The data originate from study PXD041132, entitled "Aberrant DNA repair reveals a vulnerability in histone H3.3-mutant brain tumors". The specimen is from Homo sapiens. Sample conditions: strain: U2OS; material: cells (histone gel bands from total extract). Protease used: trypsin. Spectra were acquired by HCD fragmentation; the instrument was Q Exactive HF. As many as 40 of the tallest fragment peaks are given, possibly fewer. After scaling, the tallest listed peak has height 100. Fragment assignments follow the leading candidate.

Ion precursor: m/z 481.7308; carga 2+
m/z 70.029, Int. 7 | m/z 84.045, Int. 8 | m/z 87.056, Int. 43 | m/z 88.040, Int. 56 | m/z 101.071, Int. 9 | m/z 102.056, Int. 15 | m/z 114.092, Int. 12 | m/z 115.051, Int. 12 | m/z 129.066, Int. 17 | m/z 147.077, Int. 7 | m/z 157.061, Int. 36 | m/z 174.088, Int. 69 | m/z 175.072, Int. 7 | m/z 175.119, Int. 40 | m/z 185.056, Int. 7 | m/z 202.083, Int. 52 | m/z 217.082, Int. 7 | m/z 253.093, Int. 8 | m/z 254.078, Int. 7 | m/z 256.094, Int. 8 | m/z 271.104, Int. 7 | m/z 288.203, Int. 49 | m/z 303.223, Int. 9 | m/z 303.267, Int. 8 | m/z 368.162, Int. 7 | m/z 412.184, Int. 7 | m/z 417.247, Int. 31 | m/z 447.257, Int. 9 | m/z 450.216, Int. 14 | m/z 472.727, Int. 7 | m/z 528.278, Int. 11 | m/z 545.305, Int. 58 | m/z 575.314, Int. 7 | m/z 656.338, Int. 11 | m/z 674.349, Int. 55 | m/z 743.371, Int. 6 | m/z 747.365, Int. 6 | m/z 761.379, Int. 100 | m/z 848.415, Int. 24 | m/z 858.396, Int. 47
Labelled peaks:
m/z 175.119: y1
m/z 288.203: y2
m/z 417.247: y3
m/z 545.305: y4
m/z 674.349: y5
m/z 761.379: y6
m/z 848.415: y7
m/z 202.083: b2
m/z 528.278: y4-NH3
m/z 656.338: y5-H2O
m/z 743.371: y6-H2O
m/z 185.056: b2-NH3
m/z 271.104: b3-H2O
m/z 87.056: a1
m/z 174.088: a2
m/z 472.727: precursor-H2O^2
m/z 147.077: internal SS-CO
m/z 157.061: internal SS-H2O
m/z 175.072: internal SS
m/z 217.082: internal SE
m/z 84.045: Imm-E-H2O
m/z 101.071: Imm-Q
m/z 102.056: Imm-E
Leading candidate: NSSEQELR
Est. probability: 0.99
Not ruled out: n/a
Chemical formula: C37H63N13O17 | Error: +0.6 ppm | Bonds covered: 7 of 7 | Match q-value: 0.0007 | Measured neutral mass: 961.447 Da | Residues whose order the peaks leave open: none